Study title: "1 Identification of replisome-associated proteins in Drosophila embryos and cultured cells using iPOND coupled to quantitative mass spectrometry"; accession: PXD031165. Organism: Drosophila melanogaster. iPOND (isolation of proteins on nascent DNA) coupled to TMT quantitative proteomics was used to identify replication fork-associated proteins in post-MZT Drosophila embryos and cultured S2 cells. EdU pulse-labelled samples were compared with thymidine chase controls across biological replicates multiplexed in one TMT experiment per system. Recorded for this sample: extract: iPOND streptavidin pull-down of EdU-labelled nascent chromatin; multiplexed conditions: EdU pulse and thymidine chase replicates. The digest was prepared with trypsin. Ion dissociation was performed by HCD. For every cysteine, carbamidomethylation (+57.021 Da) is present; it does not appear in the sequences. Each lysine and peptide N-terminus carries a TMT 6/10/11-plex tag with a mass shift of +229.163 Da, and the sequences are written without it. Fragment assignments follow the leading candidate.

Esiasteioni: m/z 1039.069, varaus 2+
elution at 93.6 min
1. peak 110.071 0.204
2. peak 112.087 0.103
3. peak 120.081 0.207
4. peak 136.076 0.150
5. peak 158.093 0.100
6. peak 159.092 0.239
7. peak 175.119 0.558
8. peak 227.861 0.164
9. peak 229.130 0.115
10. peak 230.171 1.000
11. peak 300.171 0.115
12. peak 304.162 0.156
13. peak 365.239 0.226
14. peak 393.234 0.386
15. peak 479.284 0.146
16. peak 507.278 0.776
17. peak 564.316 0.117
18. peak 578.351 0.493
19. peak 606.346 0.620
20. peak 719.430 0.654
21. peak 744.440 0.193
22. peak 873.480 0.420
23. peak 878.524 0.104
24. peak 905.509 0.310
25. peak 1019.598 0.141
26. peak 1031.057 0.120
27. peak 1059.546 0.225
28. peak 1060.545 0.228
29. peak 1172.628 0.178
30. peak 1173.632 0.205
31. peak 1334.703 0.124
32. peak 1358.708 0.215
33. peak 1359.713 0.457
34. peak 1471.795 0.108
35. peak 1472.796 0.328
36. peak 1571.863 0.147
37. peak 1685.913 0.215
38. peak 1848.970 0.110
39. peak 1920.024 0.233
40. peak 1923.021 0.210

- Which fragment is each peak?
  175.119: y1
744.440: y7
873.480: y8
1059.546: y10
1172.628: y11
1358.708: y12
1471.795: y13
393.234: b1
507.278: b2
606.346: b3
719.430: b4
905.509: b5
158.093: y1-NH3
229.130: y2-NH3
365.239: a1
479.284: a2
578.351: a3
300.171: internal-LW
112.087: immonium R-NH3
136.076: immonium Y
159.092: immonium W
230.171: whole tag
1060.545: y10 isotope
1173.632: y11 isotope

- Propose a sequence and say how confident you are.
  YNVLWIADEVQTGLAR
Certainty: firm, 99%

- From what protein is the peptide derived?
  Ornithine aminotransferase, mitochondrial (Oat, Q9VW26), residues 250 to 265.